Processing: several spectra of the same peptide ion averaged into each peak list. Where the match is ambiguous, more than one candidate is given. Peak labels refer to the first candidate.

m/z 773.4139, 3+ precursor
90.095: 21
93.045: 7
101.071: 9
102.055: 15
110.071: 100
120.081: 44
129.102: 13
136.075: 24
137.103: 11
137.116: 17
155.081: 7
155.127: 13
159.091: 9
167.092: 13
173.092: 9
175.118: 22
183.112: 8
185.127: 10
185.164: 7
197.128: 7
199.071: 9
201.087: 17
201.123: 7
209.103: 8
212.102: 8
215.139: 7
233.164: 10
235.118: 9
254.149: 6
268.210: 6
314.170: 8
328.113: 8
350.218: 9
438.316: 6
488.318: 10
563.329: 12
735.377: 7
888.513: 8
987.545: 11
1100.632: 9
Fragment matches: y1 (155.127), y2 (268.210), y4 (438.316), y1-H2O (137.116), y11-H2O²⁺ (563.329), a2 (233.164), E immonium (102.055), H immonium (110.071), F immonium (120.081)
Proposed peptide: IFTGHEFLDDHAVVIADGLIK(+8)
Confidence in the match: 60%

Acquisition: Sample origin: Escherichia coli. Frag. method: HCD.